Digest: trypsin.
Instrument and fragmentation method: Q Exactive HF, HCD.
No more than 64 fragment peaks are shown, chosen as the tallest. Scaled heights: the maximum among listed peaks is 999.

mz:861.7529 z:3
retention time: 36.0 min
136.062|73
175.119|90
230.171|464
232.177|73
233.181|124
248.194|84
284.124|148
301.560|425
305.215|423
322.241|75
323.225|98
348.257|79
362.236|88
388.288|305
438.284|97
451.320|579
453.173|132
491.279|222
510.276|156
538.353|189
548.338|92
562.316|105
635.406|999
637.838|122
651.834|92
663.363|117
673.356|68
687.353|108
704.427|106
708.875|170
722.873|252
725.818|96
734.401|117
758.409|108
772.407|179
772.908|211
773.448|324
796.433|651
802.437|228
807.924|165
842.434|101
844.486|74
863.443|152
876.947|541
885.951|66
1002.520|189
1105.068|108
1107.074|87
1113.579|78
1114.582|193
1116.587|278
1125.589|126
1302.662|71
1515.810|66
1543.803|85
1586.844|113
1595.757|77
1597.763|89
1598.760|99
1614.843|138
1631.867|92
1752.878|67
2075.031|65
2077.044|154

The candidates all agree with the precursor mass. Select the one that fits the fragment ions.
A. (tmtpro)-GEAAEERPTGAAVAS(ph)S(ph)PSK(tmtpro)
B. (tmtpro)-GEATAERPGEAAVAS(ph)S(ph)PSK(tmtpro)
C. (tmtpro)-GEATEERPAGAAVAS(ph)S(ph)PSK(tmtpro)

B
A count of matched b and y ions gives 14 for A, 18 for B and 15 for C.

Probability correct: 99%
Ions assigned: PGE internal at 284.124 | intact tag at 305.215 | b1 at 362.236 | y1 at 451.320 | b2 at 491.279 | b7++ at 510.276 | y2 at 538.353 | b3 at 562.316 | y3 at 635.406 | b10++ at 651.834 | b4 at 663.363 | b11++ at 687.353 | y4-H3PO4 at 704.427 | b12++ at 722.873 | y11-NH3++ at 725.818 | b5 at 734.401 | b13++ at 772.407 | b13++ isotope at 772.908 | b14++ at 807.924 | b15-H3PO4++ at 842.434 | b6 at 863.443 | b7-NH3 at 1002.520 | b10 at 1302.662 | a13 at 1515.810 | b13 at 1543.803 | a14 at 1586.844 | b14 at 1614.843